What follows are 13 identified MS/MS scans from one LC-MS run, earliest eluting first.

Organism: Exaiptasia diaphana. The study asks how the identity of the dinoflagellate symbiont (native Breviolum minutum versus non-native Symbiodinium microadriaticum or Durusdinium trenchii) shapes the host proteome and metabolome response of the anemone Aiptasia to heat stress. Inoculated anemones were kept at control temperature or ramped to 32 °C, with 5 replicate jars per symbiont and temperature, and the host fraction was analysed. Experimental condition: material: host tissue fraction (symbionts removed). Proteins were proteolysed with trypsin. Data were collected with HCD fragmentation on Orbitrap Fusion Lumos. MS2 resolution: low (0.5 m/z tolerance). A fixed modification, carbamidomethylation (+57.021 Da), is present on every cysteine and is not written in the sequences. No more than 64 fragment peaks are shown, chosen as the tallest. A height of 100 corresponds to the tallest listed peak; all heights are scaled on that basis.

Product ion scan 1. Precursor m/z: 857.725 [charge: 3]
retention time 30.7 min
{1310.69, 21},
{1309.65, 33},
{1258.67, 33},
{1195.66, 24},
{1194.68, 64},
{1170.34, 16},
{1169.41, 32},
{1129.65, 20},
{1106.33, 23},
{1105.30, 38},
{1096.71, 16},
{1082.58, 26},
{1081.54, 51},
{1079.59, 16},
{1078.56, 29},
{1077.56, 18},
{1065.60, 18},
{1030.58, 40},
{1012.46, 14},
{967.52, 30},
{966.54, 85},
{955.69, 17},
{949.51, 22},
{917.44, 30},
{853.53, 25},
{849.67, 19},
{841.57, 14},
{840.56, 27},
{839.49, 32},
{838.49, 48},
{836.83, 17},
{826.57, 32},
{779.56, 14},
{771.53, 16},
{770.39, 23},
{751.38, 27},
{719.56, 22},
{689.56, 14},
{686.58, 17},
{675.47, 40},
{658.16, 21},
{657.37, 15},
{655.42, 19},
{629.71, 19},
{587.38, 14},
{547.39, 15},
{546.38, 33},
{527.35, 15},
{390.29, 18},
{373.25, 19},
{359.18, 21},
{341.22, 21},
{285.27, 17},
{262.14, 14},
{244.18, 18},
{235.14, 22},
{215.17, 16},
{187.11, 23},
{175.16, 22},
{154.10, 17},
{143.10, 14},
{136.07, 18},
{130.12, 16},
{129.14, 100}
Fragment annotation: y1 +R (175.16) | y5 (546.38) | y6 +E (675.47) | y7 +Y (838.49) | y8 +Q (966.54) | y9 +D (1081.54) | y10 +L (1194.68) | y11 +D (1309.65) | y11 2+ (655.42) | y12 2+ +K (719.56) | y16 2+ (955.69) | y17 2+ +L (1012.46) | y19 2+ +GE (1105.30) | y20 2+ +K (1169.41) | b2 +SM[Oxidation] (235.14) | b12 2+ (689.56) | y6-H2O (657.37) | Imm-Y (136.07) | y5 13C (547.39) | y7 13C (839.49) | y8 13C (967.52) | y9 13C (1082.58) | y10 13C (1195.66) | y11 13C (1310.69)
Candidates, best first:
* SM[Oxidation]KGELNDNEKDLDQYEGNVTR (prob. 0.99)
Chemical formula: C104H167N31O43S

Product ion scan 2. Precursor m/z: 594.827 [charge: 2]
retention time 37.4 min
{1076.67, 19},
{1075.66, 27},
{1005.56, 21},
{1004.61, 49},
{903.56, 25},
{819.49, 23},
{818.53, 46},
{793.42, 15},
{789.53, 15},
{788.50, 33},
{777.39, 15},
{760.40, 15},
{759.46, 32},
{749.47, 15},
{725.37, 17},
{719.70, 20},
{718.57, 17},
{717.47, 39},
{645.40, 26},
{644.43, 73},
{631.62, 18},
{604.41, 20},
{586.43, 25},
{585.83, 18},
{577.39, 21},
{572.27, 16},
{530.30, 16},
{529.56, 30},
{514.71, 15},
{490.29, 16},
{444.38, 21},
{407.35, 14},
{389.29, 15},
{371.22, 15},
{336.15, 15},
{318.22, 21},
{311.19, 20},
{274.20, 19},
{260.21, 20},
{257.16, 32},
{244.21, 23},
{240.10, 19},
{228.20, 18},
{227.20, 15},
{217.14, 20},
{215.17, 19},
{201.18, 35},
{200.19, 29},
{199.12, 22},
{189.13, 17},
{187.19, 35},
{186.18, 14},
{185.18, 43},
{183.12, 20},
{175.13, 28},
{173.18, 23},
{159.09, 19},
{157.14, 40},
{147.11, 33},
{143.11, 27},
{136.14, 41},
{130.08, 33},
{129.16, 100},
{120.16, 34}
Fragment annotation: y1 +K (147.11) | y3 +LE (389.29) | y4 +T (490.29) | y5 +N (604.41) | y6 +L (717.47) | y7 +A (788.50) | y8 +D (903.56) | y9 +T (1004.61) | y10 +A (1075.66) | b2 +IA (185.18) | y1-H2O (129.16) | a2 (157.14) | prec-H2O 2+ (585.83) | y6 13C (718.57) | y7 13C (789.53) | y9 13C (1005.56) | y10 13C (1076.67)
Candidates, best first:
* IATDALNTLEK (prob. 0.98)
Chemical formula: C51H89N13O19 | Protein match: Uncharacterized protein (A0A913XH38) | Protein's organism: Exaiptasia diaphana

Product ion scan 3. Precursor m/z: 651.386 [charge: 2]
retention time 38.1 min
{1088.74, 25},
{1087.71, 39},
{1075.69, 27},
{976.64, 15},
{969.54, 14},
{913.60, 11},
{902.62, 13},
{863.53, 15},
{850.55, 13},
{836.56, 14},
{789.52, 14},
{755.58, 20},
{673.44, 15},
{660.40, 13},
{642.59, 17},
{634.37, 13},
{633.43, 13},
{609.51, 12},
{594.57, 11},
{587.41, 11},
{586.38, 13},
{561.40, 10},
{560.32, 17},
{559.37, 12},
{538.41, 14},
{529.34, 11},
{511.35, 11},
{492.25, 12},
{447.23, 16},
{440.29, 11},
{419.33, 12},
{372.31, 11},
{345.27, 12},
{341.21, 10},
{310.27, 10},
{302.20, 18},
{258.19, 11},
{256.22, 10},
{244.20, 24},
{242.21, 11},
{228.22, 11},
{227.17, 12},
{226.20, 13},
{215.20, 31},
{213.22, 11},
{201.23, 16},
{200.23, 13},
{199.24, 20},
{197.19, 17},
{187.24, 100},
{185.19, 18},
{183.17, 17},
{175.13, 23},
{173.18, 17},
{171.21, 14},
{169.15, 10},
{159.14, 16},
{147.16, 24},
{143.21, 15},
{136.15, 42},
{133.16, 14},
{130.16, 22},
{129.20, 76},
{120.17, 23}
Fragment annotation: y1 +K (147.16) | y5 (559.37) | y7 +PV (755.58) | y9 +GT (913.60) | y11 +SS (1087.71) | b2 +TI (215.20) | b3 +S (302.20) | y1-H2O (129.20) | b2-H2O (197.19) | b6-H2O (529.34) | a2 (187.24) | prec-H2O 2+ (642.59) | y11 13C (1088.74)
Candidates, best first:
* TISSGTPVLVTVK (prob. 0.99)
Chemical formula: C58H104N14O19 | Protein match: AP-3 complex subunit beta (A0A913Y403) | Protein's organism: Exaiptasia diaphana

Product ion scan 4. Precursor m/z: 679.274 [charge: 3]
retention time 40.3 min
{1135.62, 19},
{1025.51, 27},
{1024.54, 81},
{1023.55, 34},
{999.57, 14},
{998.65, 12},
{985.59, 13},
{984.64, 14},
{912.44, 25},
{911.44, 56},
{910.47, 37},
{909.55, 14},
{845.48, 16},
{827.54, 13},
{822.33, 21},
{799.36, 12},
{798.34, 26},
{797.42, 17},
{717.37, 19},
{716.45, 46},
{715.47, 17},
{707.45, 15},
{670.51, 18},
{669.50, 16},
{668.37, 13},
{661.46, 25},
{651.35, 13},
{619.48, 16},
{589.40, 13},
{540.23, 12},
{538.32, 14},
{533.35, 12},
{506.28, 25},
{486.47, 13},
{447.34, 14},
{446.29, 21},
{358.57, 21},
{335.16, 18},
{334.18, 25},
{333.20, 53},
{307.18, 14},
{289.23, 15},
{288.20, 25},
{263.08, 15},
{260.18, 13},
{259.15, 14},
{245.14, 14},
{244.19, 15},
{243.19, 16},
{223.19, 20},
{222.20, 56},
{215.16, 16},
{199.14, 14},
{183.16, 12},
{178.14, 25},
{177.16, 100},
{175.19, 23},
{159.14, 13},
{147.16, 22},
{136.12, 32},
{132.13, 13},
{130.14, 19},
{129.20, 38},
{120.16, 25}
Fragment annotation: y4 (506.28) | y5 +I (619.48) | y6 +P (716.45) | y7 +E (845.48) | y7-H2O (827.54) | a2 (147.16) | y1 or b2 (175.19) | Imm-F (120.16) | Imm-Y (136.12) | y6 13C (717.37)
Candidates, best first:
* SSYDGCFTTGDEPICGNR (prob. 0.90)
Chemical formula: C82H122N24O33S2 | Protein match: ADAM10 endopeptidase (A0A913XV00) | Protein's organism: Exaiptasia diaphana

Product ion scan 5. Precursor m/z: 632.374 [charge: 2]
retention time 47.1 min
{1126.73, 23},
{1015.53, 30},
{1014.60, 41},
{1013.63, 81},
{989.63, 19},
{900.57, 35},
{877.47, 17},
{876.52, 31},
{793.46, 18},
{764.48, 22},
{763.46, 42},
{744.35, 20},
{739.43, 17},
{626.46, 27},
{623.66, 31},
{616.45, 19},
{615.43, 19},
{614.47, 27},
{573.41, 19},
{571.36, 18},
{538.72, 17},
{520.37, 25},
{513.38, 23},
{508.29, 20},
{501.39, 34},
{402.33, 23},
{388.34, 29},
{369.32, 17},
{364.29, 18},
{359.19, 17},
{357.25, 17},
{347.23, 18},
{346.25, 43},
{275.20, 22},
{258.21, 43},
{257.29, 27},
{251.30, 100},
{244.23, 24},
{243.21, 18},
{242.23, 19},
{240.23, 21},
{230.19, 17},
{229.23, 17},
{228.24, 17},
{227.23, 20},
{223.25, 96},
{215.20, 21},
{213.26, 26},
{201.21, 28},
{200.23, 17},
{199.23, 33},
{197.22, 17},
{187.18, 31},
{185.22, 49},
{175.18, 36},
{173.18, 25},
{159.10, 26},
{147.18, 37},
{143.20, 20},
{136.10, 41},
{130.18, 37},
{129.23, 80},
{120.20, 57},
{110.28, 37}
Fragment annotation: y1 +K (147.18) | y2 +Q (275.20) | y3 +L (388.34) | y4 +L (501.39) | y5 +D (616.45) | y6 +Q (744.35) | y8 +GV (900.57) | y9 +L (1013.63) | y10 +L (1126.73) | b2 +HL (251.30) | b3 +L (364.29) | b5 +GV (520.37) | b7 +QD (763.46) | b8 +L (876.52) | b9 +L (989.63) | y1-H2O (129.23) | y2-H2O (257.29) | y2-NH3 (258.21) | b3-H2O (346.25) | a2 (223.25) | prec-H2O 2+ (623.66) | b7 13C (764.48) | b8 13C (877.47) | y9 13C (1014.60)
Candidates, best first:
* HLLGVQDLLQK (prob. 0.99)
Chemical formula: C57H98N16O16

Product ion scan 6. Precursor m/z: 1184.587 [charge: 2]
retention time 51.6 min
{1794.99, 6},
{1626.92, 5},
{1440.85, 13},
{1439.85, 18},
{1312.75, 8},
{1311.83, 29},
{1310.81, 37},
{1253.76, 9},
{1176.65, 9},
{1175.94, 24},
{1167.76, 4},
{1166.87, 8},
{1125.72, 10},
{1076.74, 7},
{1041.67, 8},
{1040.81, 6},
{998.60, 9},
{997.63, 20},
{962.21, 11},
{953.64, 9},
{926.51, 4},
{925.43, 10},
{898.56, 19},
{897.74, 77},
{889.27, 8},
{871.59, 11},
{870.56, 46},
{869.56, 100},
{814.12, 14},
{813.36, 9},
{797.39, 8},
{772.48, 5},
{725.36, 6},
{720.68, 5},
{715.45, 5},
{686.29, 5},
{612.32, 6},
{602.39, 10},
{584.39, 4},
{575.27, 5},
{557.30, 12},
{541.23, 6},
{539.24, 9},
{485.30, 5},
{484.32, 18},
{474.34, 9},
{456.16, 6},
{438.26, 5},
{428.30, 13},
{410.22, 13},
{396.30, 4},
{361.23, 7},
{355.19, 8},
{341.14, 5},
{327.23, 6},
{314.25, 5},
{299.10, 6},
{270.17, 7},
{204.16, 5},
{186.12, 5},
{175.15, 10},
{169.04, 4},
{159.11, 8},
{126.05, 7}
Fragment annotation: y1 +R (175.15) | y2 +W (361.23) | y3 +I (474.34) | y4 +Q (602.39) | y6 +GL (772.48) | y7 +P (869.56) | y8 +K (997.63) | y9 +Q (1125.72) | y11 +AG (1253.76) | y12 +G (1310.81) | y13 +E (1439.85) | y13 2+ (720.68) | y14 2+ +W (813.36) | y16 2+ +PA (897.74) | y17 2+ +E (962.21) | y20 2+ +AGT (1076.74) | b6 (575.27) | y4-H2O (584.39) | b3-H2O (270.17) | b4-H2O (327.23) | b5-H2O (428.30) | b6-H2O (557.30) | b8-H2O (725.36) | prec-H2O 2+ (1175.94) | Imm-W (159.11) | y7 13C (870.56) | y8 13C (998.60) | y12 13C (1311.83) | y13 13C (1440.85)
Candidates, best first:
* ESAGTEPAWEGAGQKPGLQIWR (prob. 0.99)
Chemical formula: C105H158N30O33 | Protein match: Gelsolin-like domain-containing protein (A0A913WVK9) | Protein's organism: Exaiptasia diaphana

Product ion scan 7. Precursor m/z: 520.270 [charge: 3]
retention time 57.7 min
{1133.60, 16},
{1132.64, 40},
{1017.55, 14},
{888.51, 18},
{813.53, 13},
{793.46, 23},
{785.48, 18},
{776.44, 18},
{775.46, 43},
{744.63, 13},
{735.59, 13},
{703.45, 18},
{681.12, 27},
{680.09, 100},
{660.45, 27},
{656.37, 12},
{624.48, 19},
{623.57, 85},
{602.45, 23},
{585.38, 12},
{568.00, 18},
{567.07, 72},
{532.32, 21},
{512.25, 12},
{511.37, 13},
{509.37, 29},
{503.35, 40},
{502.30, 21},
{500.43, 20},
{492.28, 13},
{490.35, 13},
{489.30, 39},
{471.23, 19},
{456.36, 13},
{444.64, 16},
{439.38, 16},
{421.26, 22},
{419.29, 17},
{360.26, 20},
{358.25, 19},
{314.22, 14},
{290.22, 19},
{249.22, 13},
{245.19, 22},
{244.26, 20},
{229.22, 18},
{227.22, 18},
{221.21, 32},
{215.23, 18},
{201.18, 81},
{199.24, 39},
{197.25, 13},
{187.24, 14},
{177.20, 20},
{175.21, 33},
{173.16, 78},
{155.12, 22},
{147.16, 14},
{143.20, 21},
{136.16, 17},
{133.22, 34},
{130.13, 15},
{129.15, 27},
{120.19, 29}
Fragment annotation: y1 +R (175.21) | y2 +D (290.22) | y3 +E (419.29) | y4 +L (532.32) | y5 +K (660.45) | y6 +D (775.46) | y7 +I (888.51) | y8 +E (1017.55) | y8 2+ (509.37) | y9 +D (1132.64) | y9 2+ (567.07) | y10 2+ +L (623.57) | y11 2+ +L (680.09) | y12 2+ +E (744.63) | b2 +AE (201.18) | b3 +L (314.22) | y12-H2O 2+ (735.59) | a2 (173.16) | y6 13C (776.44) | y9 13C (1133.60)
Candidates, best first:
* AELLDEIDKLEDR (prob. 0.99)
Chemical formula: C66H111N17O26 | Protein match: Uncharacterized protein (A0A913XP83) | Protein's organism: Exaiptasia diaphana

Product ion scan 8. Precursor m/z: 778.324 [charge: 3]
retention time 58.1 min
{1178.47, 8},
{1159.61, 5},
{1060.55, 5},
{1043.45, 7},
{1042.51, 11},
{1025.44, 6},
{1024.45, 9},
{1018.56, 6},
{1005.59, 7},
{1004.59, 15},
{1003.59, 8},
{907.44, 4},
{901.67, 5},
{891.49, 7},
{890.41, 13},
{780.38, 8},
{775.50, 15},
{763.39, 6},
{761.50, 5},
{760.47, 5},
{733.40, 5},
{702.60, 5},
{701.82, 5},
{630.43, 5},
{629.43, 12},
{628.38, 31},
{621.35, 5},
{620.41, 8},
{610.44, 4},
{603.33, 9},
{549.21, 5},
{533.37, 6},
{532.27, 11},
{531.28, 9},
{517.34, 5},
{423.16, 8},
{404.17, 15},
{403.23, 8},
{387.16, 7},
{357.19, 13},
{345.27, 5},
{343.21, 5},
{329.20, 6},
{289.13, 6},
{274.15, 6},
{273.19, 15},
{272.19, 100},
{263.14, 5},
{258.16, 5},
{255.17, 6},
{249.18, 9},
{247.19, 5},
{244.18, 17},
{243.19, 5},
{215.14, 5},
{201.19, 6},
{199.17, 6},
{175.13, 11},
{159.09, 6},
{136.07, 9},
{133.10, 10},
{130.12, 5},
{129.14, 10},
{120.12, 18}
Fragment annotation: y1 +R (175.13) | y2 +P (272.19) | y3 +D (387.16) | y5 +SG (531.28) | y6 +P (628.38) | y7 +F (775.50) | y8 +D (890.41) | y9 +Q (1018.56) | y10 +C (1178.47) | b4 (549.21) | b5 +A (620.41) | b6 +C (780.38) | b8 +FD (1042.51) | y2-NH3 (255.17) | y6-H2O (610.44) | b3-NH3 (403.23) | b4-NH3 (532.27) | b5-NH3 (603.33) | b6-NH3 (763.39) | b8-H2O (1024.45) | Imm-F (120.12) | Imm-Y (136.07) | y6 13C (629.43) | y8 13C (891.49) | b8 13C (1043.45)
Candidates, best first:
* QYQEACFDICQDFPSGDPR (prob. 0.99)
Chemical formula: C99H141N27O35S2 | Protein match: Beta/gamma crystallin 'Greek key' domain-containing protein (A0A913X303) | Protein's organism: Exaiptasia diaphana

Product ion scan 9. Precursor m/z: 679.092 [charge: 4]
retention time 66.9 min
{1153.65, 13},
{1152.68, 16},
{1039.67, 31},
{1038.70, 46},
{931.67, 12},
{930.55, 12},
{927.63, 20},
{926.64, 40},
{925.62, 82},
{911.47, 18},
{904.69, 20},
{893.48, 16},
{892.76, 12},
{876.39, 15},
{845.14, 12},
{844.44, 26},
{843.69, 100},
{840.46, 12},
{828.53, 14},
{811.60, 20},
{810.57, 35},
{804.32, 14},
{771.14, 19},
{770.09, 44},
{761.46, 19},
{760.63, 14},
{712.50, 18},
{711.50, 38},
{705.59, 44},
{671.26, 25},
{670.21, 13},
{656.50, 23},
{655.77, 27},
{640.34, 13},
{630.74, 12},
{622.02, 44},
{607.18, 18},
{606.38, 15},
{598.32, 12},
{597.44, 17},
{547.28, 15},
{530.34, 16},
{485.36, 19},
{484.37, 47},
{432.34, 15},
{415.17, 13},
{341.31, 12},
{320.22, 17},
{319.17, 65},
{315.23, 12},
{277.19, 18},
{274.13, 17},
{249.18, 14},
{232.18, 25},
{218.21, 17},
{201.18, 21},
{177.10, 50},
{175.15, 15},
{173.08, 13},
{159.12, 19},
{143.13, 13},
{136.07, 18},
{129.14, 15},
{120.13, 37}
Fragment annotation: y2 +AK (218.21) | y7 (840.46) | y10 2+ +NQE (606.38) | y11 2+ +V (655.77) | y12 2+ +V (705.59) | y13 2+ +E (770.09) | y14 2+ +F (843.69) | b2 +WQ (315.23) | b7 (828.53) | y1-H2O (129.14) | y2-NH3 (201.18) | b8-H2O (911.47) | Imm-F (120.13) | Imm-W (159.12)
Candidates, best first:
* WQAEIAETVFEVVNQEHDKIEAK (prob. 0.99)
Chemical formula: C121H185N31O40

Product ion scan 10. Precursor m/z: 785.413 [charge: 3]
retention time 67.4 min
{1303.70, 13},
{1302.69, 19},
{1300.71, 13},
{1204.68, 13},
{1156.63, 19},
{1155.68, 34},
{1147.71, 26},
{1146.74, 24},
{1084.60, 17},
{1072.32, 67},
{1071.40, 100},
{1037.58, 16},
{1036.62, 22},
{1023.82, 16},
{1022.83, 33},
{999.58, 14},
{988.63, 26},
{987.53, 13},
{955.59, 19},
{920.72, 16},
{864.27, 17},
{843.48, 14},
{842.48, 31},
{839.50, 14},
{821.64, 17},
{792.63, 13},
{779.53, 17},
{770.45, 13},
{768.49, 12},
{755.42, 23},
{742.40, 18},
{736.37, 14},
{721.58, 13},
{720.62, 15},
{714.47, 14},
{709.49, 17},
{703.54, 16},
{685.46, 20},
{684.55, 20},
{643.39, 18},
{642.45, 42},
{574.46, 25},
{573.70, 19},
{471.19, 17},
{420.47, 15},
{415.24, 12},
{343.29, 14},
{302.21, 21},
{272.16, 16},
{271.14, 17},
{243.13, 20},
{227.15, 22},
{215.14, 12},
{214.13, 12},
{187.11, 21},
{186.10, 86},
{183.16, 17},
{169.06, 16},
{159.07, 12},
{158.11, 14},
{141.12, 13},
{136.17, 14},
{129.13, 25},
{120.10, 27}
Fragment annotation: y2 +PR (272.16) | y3 +A (343.29) | y4 +Q (471.19) | y6 +GN (642.45) | y7 +L (755.42) | y8 +S (842.48) | y9 +L (955.59) | y10 +E (1084.60) | y11 +A (1155.68) | y12 +F (1302.69) | y13 2+ +H (720.62) | y16 2+ +SSI (864.27) | y17 2+ +L (920.72) | y19 2+ +GF (1022.83) | y20 2+ +P (1071.40) | b2 +NV (214.13) | y1-NH3 (158.11) | a2 (186.10) | prec-H2O 3+ (779.53) | Imm-F (120.10) | y6 13C (643.39) | y8 13C (843.48) | y11 13C (1156.63) | y12 13C (1303.70)
Candidates, best first:
* NVPGFLSSIHFAELSLGNQAPR (prob. 0.99)
Chemical formula: C106H164N30O31

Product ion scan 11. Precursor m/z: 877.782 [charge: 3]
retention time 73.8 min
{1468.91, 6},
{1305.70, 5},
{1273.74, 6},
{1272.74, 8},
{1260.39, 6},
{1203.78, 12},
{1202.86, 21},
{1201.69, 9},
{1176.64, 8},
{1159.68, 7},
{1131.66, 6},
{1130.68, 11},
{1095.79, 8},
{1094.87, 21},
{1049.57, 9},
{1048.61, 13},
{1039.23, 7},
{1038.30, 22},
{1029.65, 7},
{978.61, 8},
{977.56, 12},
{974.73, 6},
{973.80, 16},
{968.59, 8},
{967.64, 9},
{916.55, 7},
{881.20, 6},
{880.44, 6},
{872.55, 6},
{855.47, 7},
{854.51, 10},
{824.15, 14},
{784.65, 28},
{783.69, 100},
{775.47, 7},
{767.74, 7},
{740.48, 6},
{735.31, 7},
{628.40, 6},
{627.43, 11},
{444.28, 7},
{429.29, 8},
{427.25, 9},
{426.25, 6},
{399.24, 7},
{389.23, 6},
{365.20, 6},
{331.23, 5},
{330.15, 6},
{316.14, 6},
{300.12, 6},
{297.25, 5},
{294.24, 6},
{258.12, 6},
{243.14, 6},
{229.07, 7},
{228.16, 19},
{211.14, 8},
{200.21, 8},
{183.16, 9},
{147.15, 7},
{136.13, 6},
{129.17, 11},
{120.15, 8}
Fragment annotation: y1 +K (147.15) | y3 +LE (389.23) | y7 (775.47) | y9 +TT (977.56) | y10 +A (1048.61) | y11 +K (1176.64) | y12 +E (1305.70) | y15 2+ +IDL (824.15) | y16 2+ +I (880.44) | y18 2+ +DA (973.80) | y19 2+ +E (1038.30) | y20 2+ +L (1094.87) | y22 2+ +SE (1202.86) | b2 +LN (228.16) | b4 +SE (444.28) | b8 (872.55) | y1-H2O (129.17) | y2-H2O (258.12) | b2-NH3 (211.14) | b3-H2O (297.25) | b4-H2O (426.25) | b4-NH3 (427.25) | b8-H2O (854.51) | b9-H2O (967.64) | b14-H2O 2+ (783.69) | a2 (200.21) | y9 13C (978.61) | y10 13C (1049.57)
Candidates, best first:
* LNSELEDAIIDLEKATTNNSALEK (prob. 0.99)
Chemical formula: C111H187N29O44

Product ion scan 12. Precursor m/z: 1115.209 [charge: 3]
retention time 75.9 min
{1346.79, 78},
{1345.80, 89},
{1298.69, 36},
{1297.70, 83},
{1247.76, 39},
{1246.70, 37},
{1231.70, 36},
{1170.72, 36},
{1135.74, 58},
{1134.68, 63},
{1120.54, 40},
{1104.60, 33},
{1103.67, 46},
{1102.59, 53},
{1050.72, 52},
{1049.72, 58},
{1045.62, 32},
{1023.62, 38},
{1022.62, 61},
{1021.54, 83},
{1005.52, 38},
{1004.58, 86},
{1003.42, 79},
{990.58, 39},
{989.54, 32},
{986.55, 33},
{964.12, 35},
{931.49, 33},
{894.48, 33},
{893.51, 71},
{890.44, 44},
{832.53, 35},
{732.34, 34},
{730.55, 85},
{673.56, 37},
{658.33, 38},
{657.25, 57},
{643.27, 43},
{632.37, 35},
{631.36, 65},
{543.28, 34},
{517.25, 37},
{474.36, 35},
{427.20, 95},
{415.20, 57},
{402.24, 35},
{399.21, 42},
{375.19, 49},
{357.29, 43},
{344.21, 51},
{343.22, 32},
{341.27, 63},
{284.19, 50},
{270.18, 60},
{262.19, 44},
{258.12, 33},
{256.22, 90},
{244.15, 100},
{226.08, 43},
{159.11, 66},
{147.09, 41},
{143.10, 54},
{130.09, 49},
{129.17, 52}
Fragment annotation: y1 +K (147.09) | y4 +LAA (402.24) | y5 +D (517.25) | y6 +N (631.36) | y7 +V (730.55) | y8 +Y (893.51) | y9 +Q (1021.54) | y10 +I (1134.68) | y11 +Y (1297.70) | y20 2+ (1170.72) | b9 (1004.58) | y1-H2O (129.17) | b2-H2O (270.18) | Imm-W (159.11) | y6 13C (632.37) | y8 13C (894.48) | b9 13C (1005.52) | y9 13C (1022.62) | y11 13C (1298.69)
Candidates, best first:
* WTAWDSLGSISKEEAEQQYIQYVNDLAAK (prob. 0.90)
Chemical formula: C150H223N37O50 | Protein match: ACB domain-containing protein (A0A913XWQ9) | Protein's organism: Exaiptasia diaphana

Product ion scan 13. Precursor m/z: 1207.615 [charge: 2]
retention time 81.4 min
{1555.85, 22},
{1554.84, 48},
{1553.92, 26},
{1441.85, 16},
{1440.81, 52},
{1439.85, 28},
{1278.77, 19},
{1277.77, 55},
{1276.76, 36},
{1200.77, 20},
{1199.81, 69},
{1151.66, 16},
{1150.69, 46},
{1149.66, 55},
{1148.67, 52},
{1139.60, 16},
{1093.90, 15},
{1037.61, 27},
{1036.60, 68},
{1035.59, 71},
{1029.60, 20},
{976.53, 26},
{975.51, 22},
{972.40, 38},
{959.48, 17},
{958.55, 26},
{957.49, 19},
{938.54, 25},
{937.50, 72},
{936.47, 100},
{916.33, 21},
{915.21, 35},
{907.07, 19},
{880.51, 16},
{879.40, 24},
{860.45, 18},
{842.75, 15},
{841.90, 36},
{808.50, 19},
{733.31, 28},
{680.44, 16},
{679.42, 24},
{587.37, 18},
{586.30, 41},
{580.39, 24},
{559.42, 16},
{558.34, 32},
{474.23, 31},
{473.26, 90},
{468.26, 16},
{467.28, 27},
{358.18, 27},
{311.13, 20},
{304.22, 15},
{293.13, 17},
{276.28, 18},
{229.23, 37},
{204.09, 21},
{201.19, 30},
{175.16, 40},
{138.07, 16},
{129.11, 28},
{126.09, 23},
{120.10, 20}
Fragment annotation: y1 +R (175.16) | y2 +E (304.22) | y3 +Y (467.28) | y4 +I (580.39) | y5 +V (679.42) | y6 +E (808.50) | y7 +A (879.40) | y8 +G (936.47) | y9 +V (1035.59) | y10 +I (1148.67) | y11 +Q (1276.76) | y12 +Y (1439.85) | y13 +N (1553.92) | y14 2+ +K (841.90) | y15 2+ +F (915.21) | y18 2+ +EDL (1093.90) | b2 +DL (229.23) | b3 +E (358.18) | b4 +D (473.26) | b5 +L (586.30) | b6 +F (733.31) | b8 +KN (975.51) | b8-H2O (957.49) | b8-NH3 (958.55) | a2 (201.19) | a5 (558.34) | Imm-F (120.10) | b4 13C (474.23) | b5 13C (587.37) | y7 13C (880.51) | y8 13C (937.50) | b8-NH3 13C (959.48)
Candidates, best first:
* DLEDLFKNYQIVGAEVIYER (prob. 0.99)
Chemical formula: C110H168N26O35 | Protein match: RRM domain-containing protein (A0A913XN93) | Protein's organism: Exaiptasia diaphana